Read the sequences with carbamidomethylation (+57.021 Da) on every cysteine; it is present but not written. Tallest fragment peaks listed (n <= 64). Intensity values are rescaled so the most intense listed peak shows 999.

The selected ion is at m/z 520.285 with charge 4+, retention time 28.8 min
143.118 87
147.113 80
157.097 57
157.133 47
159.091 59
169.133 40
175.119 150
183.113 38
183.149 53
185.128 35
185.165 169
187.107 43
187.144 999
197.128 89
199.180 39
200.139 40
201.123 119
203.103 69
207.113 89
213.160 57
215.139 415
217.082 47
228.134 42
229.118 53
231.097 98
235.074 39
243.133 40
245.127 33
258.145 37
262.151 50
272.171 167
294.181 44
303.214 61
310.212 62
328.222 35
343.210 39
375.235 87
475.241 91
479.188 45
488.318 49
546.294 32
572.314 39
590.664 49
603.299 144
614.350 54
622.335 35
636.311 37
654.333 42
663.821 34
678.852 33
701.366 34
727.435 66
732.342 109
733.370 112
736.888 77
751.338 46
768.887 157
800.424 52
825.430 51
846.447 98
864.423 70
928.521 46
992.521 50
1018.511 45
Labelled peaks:
- y1, 147.113
- y2, 303.214
- y5, 636.311
- y6, 751.338
- y7, 864.423
- y8, 992.521
- y9 2+, 546.294
- y11 2+, 654.333
- y13 2+, 733.370
- y14 2+, 768.887
- y15 2+, 825.430
- b2, 215.139
- b3, 328.222
- y5-CH4SO, 572.314
- y7-CH4SO, 800.424
- y8-CH4SO, 928.521
- y11-CH4SO 2+, 622.335
- y13-CH4SO 2+, 701.366
- y14-CH4SO 2+, 736.888
- b2-H2O, 197.128
- b3-H2O, 310.212
- a2, 187.144
- int. LA-CO, 157.133
- int. LA, 185.128
- int. EV-CO, 201.123
- int. SE, 217.082
- int. EV, 229.118
Proposed peptides:
  TLLTLAGTSEVKLDAM[+15.9949]DRK, probability 99%
Formula: C88H156N24O31S; Calculated monoisotopic mass: 2077.1089 Da; Bonds covered: 13 of 18; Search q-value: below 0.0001; Stretches of unproven order: T1-L2, G7-T8, S9-E10, A15-D17

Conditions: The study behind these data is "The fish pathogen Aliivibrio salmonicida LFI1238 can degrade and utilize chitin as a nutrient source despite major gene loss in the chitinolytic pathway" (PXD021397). Sample organism: Aliivibrio salmonicida LFI1238. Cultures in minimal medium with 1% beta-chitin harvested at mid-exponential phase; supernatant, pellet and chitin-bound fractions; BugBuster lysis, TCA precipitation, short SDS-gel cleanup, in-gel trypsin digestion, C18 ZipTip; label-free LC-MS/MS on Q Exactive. The sample: strain: LFI1238; medium: minimal medium with 1% beta-chitin as sole carbon source; time: mid-exponential phase. The peptides come from proteins digested with trypsin. MS instrument: Q Exactive | fragmentation: HCD.